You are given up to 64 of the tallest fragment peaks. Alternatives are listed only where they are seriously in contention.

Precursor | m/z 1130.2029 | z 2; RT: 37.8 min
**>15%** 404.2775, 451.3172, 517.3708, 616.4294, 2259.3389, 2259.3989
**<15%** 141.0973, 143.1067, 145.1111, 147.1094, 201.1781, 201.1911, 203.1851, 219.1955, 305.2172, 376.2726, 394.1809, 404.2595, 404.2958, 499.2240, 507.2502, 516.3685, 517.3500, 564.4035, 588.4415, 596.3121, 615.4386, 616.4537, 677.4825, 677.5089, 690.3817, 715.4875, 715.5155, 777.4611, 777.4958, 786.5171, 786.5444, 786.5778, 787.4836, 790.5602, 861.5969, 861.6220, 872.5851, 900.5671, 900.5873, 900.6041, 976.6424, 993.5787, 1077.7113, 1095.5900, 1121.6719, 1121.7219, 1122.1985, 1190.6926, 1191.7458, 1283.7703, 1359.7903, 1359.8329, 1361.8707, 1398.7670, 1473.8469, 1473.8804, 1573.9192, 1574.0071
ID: (+304.21)-VLVVANPANTN(+0.98)ALILK(+304.21)
Assignment confidence: 0.98
PTMs: an iTRAQ 8-plex tag on the N-terminus, deamidation on N11 and an iTRAQ 8-plex tag on K16
Elemental formula: C89[13C]14H179N25[15N]2O28
Precursor mass error: +3.9 ppm
Share of listed intensity explained: 53%
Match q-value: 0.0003
Measured neutral mass: 2258.391 Da
Stretches of unproven order: P7-A8, N9-T10
Fragment matches:
404.2775  b1
451.3172  y1
517.3708  b2
564.4035  y2
588.4415  a3
616.4294  b3
677.4825  y3
715.5155  b4
786.5444  b5
790.5602  y4
861.5969  y5
872.5851  a6
900.5873  b6
976.6424  y6
1121.6719  prec-NH3++
1191.7458  y8
1283.7703  b10
1359.8329  y10
1398.7670  b11
1473.8469  y11
2259.3989  prec

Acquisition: The analysed material came from Arachis hypogaea. Proteins were cut into peptides with trypsin. The peptides were measured on TripleTOF 5600.